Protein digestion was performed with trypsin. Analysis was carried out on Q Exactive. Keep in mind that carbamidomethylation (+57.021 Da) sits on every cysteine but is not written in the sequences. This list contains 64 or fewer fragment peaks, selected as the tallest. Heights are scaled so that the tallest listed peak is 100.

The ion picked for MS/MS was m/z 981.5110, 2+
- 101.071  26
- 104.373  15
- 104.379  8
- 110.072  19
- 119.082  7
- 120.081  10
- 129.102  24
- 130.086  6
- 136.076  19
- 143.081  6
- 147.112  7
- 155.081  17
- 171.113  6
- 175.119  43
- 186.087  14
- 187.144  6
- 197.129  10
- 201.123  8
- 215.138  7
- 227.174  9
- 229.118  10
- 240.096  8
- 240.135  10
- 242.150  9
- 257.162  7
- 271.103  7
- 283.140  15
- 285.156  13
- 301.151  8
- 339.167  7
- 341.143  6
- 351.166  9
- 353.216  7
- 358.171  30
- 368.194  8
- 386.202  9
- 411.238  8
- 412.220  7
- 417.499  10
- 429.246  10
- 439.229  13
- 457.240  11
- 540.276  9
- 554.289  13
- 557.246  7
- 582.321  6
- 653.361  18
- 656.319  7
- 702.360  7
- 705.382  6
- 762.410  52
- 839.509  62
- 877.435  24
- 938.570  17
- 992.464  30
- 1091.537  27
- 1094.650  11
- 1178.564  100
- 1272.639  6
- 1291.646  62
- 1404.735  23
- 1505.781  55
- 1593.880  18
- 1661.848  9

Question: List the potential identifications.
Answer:
1. ATQGVTLISVDDGSSLSGVR - confident

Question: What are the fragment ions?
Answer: y1 = 175.119 | y7 = 705.382 | y8 = 762.410 | y9 = 877.435 | y10 = 992.464 | y11 = 1091.537 | y12 = 1178.564 | y13 = 1291.646 | y14 = 1404.735 | y15 = 1505.781 | y17 = 1661.848 | b3 = 301.151 | b4 = 358.171 | b5 = 457.240 | y2-17 = 257.162 | b2-18 = 155.081 | b3-18 = 283.140 | b4-17 = 341.143 | b5-18 = 439.229 | b6-18 = 540.276 | b7-18 = 653.361 | a5 = 429.246 | QG internal = 186.087 | TL-28 internal = 187.144 | TL-18 internal = 197.129 | VT internal = 201.123 | TL internal = 215.138 | LI internal = 227.174 | QGV internal = 285.156 | TQGV internal = 386.202 | immonium Q = 101.071

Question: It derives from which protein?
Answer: DNA gyrase subunit A (gyrA, A0ABR4RD27), residues 830 to 849.

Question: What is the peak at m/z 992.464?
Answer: m/z 992.464 = y10; the last 10 residues (DDGSSLSGVR), charge 1+.

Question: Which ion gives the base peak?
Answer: mz=1178.564; ion=y12; description=the last 12 residues (SVDDGSSLSGVR), charge 1+